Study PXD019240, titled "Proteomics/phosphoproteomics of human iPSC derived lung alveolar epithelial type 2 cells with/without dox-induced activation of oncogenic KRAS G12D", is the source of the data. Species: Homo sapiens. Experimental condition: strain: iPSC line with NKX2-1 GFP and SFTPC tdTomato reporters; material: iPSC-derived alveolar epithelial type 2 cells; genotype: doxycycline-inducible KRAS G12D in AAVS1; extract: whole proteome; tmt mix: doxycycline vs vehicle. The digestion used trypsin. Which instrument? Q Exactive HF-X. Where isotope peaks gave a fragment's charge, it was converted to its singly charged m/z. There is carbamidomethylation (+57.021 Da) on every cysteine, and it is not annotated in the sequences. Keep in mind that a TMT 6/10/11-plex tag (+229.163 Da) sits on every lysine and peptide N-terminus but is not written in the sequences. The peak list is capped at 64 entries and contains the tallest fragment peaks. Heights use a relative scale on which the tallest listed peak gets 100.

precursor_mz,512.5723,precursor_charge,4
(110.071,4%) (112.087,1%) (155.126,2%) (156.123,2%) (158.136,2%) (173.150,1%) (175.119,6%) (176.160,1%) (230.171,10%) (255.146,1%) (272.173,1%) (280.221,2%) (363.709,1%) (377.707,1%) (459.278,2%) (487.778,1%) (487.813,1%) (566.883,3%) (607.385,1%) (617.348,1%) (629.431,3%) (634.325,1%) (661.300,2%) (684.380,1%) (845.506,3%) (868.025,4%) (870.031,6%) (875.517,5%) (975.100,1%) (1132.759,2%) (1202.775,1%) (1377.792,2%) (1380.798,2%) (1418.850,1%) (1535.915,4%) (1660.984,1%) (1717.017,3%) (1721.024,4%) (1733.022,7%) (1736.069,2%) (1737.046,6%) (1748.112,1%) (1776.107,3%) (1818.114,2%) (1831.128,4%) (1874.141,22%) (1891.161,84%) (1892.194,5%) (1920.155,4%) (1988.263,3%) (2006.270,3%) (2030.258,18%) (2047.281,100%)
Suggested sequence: KKEESEKPR
Probability: 0.90
Modifications: only the fixed ones; Formula: C79[13C]16H163N19[15N]4O25; Precursor mass error: -0.4 ppm; Intensity explained: 37%; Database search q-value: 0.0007; Protein: Chromobox protein homolog 1 (CBX1, P83916); Protein positions: 103-111; Taxon: Homo sapiens; Order taken from the database: K1-E3, S5-E6
Peak assignments:
- Imm-R-17, 112.087
- y1, 175.119
- intact tag, 230.171
- y2-17, 255.146
- y2, 272.173
- y6^2+, 487.778
- y3, 629.431
- y5, 845.506
- b4, 1202.775
- b6, 1418.850
- a7, 1748.112
- b7, 1776.107
- p, 2047.281